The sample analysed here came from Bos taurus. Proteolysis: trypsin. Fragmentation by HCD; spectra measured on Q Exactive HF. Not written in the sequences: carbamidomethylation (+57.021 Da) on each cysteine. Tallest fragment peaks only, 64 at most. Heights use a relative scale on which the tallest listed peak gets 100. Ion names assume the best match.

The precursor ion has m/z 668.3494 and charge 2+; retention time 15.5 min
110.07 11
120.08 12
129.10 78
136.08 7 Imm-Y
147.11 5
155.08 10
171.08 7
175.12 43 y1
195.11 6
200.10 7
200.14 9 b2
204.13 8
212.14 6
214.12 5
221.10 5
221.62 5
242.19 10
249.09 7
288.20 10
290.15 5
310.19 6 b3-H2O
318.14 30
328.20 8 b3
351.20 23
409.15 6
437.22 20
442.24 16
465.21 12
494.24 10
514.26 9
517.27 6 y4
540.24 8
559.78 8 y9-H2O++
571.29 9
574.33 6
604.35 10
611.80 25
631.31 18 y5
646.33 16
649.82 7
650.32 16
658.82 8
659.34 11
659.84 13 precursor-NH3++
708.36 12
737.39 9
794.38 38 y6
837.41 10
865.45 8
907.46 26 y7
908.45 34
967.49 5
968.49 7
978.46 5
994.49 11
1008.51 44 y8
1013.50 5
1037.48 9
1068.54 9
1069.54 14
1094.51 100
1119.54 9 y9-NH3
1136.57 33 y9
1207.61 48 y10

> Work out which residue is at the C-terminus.
Residue: arginine (R).

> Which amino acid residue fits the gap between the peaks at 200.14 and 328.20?
The peaks are 128.06 apart, matching glutamine (Q) with residue mass 128.06.

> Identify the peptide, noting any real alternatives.
KAQTLYNNIDR 90%
Probable second peptide in the scan: AAAQEQYSAAVAR [z=2] - 214.12 -> b3 | 574.33 -> y6 | 737.39 -> y7 | 865.45 -> y8 | 994.49 -> y9